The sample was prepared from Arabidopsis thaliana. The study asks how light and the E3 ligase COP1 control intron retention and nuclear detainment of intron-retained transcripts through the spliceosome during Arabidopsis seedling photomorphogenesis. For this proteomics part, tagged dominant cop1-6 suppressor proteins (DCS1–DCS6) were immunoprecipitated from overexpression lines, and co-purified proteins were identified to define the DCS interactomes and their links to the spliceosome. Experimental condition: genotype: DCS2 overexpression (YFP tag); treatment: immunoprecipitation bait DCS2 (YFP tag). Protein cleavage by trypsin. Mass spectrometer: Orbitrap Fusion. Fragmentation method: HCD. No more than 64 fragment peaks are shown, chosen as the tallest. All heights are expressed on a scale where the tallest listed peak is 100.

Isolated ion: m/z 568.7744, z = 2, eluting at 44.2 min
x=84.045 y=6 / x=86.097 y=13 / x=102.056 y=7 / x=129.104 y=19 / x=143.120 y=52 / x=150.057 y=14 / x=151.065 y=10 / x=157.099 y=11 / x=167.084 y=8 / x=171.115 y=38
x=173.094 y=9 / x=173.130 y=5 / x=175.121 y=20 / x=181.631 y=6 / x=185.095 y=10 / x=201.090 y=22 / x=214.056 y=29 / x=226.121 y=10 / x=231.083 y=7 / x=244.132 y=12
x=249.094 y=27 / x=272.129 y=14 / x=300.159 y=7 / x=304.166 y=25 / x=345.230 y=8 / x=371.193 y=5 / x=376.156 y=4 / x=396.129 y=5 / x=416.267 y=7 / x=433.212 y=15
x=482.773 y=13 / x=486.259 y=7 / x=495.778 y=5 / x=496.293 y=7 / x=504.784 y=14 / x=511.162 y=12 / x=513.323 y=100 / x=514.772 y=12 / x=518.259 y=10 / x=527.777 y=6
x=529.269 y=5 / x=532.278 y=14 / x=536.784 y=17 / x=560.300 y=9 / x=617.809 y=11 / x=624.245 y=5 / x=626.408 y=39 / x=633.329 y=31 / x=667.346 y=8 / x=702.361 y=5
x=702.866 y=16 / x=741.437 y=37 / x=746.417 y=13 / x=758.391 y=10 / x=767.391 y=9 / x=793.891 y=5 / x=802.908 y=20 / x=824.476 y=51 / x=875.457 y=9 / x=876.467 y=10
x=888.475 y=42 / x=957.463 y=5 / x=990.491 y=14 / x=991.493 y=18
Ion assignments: 86.097 -> imm(L/I) | 175.121 -> y1 | 185.095 -> b2-CH4SO | 226.121 -> PAG internal | 231.083 -> b2-H2O | 249.094 -> b2 | 345.230 -> y3 | 396.129 -> b3 | 416.267 -> y4 | 486.259 -> y9-CH4SO²⁺ | 496.293 -> y5-NH3 | 511.162 -> b4 | 513.323 -> y5 | 518.259 -> y9²⁺ | 536.784 -> precursor-CH4SO²⁺ | 624.245 -> b5 | 626.408 -> y6 | 741.437 -> y7 | 824.476 -> y8-CH4SO | 888.475 -> y8
Leading candidate: TM(+15.99)M(+15.99)DLPAGLR
Conf.: secure, 99%
Not ruled out: -
Modifications: oxidation on M2 and oxidation on M3
Elemental formula: C46H81N13O16S2
Calculated mass: 1135.5366 Da
Precursor mass error: -2.0 ppm
Matched intensity: 43%
Bond coverage: 8 of 9
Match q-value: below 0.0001
Precursor neutral mass: 1135.534 Da
Order not fixed by the main ion series: G8-L9
Probable co-eluting peptide: VAEAVDKDELTVEER, 3+, precursor 568.29. Ions: 171.115 -> b2 | 300.159 -> b3 | 304.166 -> y2 | 433.212 -> y3 | 532.278 -> y4 | 633.329 -> y5 | 746.417 -> y6 | 875.457 -> y7 | 957.463 -> b9 | 990.491 -> y8